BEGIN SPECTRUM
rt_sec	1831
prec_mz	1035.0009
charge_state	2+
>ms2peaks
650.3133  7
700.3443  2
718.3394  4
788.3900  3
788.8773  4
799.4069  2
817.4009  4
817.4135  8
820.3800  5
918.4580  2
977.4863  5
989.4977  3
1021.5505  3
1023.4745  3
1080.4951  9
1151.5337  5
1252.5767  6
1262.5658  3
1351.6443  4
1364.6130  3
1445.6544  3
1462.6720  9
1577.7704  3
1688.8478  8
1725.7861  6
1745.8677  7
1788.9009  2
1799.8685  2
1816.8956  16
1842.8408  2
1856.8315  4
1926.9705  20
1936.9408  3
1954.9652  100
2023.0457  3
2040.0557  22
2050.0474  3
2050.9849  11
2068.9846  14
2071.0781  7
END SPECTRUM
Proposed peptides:
1) VIMSGTEVTAGTTGNPNYEK (90%)
Molecular formula: C87H141N23O33S | Theoretical neutral mass: 2067.9783 Da
Explained peaks:
650.3133  y5+
1023.4745  y9+
1080.4951  y10+ +G
1151.5337  y11+ +A
1252.5767  y12+ +T
1351.6443  y13+ +V
1725.7861  y17+
1856.8315  y18+ +M
718.3394  b7+
817.4135  b8+ +V
918.4580  b9+ +T
989.4977  b10+ +A
1462.6720  y14-H2O+
799.4069  b8-H2O+
2068.9846  precursor+

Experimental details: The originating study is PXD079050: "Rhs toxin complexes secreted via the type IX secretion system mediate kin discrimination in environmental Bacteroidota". Taxon: Chryseobacterium nematophagum. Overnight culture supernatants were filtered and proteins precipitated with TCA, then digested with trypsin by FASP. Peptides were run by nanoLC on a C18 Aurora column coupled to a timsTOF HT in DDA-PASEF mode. The sample: material: culture supernatant (secreted proteins); genotype: wild type; time: overnight culture; extract: TCA precipitation. Enzyme: trypsin. The instrument in this experiment was timsTOF HT.